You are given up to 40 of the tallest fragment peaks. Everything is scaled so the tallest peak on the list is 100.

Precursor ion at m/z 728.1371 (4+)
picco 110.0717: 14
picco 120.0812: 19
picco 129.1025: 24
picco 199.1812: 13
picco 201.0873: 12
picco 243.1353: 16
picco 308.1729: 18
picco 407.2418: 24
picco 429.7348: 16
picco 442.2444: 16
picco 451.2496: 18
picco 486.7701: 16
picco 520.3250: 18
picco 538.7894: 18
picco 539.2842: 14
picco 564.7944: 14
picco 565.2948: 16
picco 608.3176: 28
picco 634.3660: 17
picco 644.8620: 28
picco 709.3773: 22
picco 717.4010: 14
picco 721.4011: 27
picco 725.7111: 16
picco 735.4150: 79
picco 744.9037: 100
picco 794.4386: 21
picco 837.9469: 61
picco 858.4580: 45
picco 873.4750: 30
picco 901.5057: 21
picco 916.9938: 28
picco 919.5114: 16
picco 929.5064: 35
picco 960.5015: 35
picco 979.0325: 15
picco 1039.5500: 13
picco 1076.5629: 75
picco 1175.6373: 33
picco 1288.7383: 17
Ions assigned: 110.0717 -> immonium H | 120.0812 -> immonium F | 201.0873 -> internal AE | 243.1353 -> internal EL | 308.1729 -> b3 | 407.2418 -> b4 | 429.7348 -> y7^2 | 451.2496 -> b9-H2O^2 | 486.7701 -> b10-H2O^2 | 520.3250 -> b5 | 538.7894 -> y9^2 | 539.2842 -> b11^2 | 608.3176 -> y5 | 634.3660 -> b6 | 644.8620 -> y11^2 | 709.3773 -> y12^2 | 717.4010 -> b7-H2O | 721.4011 -> y6 | 725.7111 -> y21^3 | 735.4150 -> b7 | 744.9037 -> y13^2 | 794.4386 -> y14^2 | 837.9469 -> y15^2 | 858.4580 -> y7 | 873.4750 -> y16^2 | 901.5057 -> b9-H2O | 916.9938 -> y17^2 | 919.5114 -> b9 | 929.5064 -> y8 | 960.5015 -> y18^2 | 1039.5500 -> y20^2 | 1076.5629 -> y9 | 1175.6373 -> y10 | 1288.7383 -> y11
Likeliest peptide: GLHVINTPSASSASVAELVFAHLYNGVR
Probability: 0.99
Mods: none
Chemical formula: C130H205N37O39
Intensity explained: 91%
Backbone bonds with an ion: 21 of 27
From protein: Phosphoglycerate dehydrogenase (Celly_2991, F0RCS6)
Position in protein: 88-115
Species: Cellulophaga lytica
Observed mass: 2908.519 Da

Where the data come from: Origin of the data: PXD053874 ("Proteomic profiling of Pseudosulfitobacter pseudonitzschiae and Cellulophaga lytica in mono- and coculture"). The study covers Cellulophaga lytica and Pseudosulfitobacter pseudonitzschiae. Recorded for this sample: material: cells from agar colonies; medium: RMAR agar (1.2% agar). Enzyme: trypsin. The instrument in this experiment was Orbitrap Exploris 480; ions were fragmented by HCD.